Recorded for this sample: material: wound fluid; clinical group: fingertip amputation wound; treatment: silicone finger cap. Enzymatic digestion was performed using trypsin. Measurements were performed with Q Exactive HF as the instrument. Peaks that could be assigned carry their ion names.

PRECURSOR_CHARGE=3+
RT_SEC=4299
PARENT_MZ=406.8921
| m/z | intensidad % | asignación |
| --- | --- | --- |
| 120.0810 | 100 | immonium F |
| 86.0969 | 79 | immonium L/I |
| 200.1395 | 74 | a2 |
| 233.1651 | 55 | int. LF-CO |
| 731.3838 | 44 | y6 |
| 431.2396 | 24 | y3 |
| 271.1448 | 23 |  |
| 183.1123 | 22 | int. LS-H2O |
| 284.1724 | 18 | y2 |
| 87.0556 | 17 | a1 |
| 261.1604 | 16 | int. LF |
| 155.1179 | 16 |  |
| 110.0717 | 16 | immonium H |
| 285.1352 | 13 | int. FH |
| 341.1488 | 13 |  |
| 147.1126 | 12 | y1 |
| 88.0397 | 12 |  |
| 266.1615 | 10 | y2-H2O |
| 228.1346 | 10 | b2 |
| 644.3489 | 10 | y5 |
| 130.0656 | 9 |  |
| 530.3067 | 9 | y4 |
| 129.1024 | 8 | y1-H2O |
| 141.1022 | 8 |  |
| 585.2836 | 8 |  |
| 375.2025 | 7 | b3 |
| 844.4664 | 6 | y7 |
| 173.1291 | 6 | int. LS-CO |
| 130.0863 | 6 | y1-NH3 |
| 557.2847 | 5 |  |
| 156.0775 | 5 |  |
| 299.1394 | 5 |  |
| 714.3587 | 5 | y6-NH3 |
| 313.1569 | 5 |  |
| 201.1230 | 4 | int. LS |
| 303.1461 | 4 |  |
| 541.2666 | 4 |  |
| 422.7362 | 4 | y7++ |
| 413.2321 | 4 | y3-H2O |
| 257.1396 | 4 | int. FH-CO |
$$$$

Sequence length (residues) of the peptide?
10 residues long.

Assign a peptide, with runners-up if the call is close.
NLFLSNVFHK
Confidence: near certain